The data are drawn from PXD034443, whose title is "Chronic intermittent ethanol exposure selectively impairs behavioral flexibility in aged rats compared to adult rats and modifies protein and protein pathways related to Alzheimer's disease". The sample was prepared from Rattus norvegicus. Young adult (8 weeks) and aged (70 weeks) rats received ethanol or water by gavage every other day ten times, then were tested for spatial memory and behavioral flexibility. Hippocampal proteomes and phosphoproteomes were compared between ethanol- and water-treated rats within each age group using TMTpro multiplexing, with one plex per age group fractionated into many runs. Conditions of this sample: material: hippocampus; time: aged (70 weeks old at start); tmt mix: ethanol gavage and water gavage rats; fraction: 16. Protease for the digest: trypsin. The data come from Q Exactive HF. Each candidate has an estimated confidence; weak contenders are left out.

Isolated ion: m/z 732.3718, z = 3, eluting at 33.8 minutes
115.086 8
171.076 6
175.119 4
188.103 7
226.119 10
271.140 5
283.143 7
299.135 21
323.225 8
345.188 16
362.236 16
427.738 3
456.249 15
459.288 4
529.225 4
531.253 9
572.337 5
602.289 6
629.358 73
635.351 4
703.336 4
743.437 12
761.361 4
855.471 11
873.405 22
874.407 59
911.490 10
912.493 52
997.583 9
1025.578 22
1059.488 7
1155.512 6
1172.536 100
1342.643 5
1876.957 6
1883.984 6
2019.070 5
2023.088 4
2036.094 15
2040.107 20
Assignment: (+304.21)-GPP(+15.99)GPQGLP(+15.99)GQP(+15.99)GTAGEP(+15.99)GR (75%)
Neutral mass: 2194.094 Da
Annotated peaks:
- 175.12: y1+
- 345.19: y3+
- 531.25: y5+
- 602.29: y6+
- 703.34: y7+
- 873.41: y9+
- 362.24: b1+
- 459.29: b2+
- 572.34: b3+
- 629.36: b4+
- 911.49: b7+
- 299.14: P(+15.99)GQ internal
- 529.23: P(+15.99)GTAGE internal